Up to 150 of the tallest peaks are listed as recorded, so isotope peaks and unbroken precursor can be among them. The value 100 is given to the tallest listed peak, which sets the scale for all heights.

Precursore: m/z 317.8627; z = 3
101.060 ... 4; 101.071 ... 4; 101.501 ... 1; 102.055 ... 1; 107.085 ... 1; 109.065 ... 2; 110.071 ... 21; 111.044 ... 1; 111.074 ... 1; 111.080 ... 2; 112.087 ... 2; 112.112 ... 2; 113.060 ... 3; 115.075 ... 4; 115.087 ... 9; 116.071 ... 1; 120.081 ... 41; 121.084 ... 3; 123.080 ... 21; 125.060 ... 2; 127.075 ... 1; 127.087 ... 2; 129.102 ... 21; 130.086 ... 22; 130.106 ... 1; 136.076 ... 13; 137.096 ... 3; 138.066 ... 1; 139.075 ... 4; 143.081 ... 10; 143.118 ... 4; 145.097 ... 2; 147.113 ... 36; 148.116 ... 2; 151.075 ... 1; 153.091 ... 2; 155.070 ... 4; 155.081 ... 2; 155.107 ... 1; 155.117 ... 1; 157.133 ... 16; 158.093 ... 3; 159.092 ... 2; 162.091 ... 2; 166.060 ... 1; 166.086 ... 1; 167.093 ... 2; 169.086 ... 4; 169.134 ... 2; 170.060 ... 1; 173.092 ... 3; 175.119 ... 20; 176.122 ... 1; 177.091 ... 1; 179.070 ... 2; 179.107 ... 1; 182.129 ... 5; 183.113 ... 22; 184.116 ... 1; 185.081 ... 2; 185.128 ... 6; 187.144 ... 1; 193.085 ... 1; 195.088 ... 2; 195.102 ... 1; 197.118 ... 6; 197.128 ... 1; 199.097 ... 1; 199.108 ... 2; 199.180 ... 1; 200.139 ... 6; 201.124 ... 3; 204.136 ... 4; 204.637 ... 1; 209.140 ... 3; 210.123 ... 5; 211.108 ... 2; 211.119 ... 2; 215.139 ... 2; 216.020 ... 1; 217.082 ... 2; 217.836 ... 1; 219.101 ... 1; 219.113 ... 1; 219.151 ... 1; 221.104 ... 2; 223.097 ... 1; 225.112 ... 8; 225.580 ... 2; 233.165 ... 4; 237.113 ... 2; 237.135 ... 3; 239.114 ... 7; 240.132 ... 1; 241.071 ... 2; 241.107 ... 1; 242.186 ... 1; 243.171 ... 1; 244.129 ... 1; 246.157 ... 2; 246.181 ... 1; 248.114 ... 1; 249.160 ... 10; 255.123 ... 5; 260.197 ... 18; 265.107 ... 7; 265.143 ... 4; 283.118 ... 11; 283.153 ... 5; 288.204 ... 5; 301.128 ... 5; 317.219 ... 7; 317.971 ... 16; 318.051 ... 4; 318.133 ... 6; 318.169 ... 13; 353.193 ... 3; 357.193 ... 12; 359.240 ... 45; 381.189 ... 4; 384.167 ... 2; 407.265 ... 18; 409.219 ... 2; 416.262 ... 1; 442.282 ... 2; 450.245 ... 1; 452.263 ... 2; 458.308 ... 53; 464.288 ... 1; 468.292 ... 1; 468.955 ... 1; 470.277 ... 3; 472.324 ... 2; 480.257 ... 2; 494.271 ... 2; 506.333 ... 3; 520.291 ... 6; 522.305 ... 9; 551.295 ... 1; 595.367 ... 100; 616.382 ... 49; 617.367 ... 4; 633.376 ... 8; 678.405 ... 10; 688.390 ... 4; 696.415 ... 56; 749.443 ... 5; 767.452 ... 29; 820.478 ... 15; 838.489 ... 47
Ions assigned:
* 175.119 = y1 +R
* 288.204 = y2 +L
* 359.240 = y3 +A
* 458.308 = y4 +V
* 595.367 = y5 +H
* 696.415 = y6 +T
* 767.452 = y7 +A
* 838.489 = y8 +A
* 185.128 = b2 +LA
* 494.271 = b5 +ATH
* 158.093 = y1-NH3
* 678.405 = y6-H2O
* 749.443 = y7-H2O
* 820.478 = y8-H2O
* 157.133 = a2
* 115.087 = AA-CO internal
* 143.081 = AA internal
* 145.097 = AT-CO internal
* 155.081 = AT-H2O internal
* 173.092 = AT internal
* 209.140 = HV-CO internal
* 211.119 = TH-CO internal
* 221.104 = TH-H2O internal
* 237.135 = HV internal
* 239.114 = TH internal
* 244.129 = AAT internal
* 381.189 = AATH internal
* 409.219 = ATHV internal
* 110.071 = H immonium
* 112.087 = R-NH3 immonium
* 111.074 = H immonium+i
* 176.122 = y1+i
Putative IDs: {"LAATHVALR": "99%"}
Molecular formula: C42H74N14O11
Error: +0.1 ppm
Backbone bonds with an ion: 8 of 8
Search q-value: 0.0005

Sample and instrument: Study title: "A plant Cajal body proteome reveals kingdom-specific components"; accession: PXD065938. Sample origin: Nicotiana benthamiana. Sample details: material: leaf nuclear fractions and isolated Cajal bodies; extract: fluorescence-activated sorted nuclei and particles, crosslink reversed; method: label-free, Orbitrap Exploris 480, top20 HCD; pooled peak list. enzyme=trypsin. These are deconvoluted peaks, so an ion of higher charge, the precursor included, can appear at its 1+ m/z.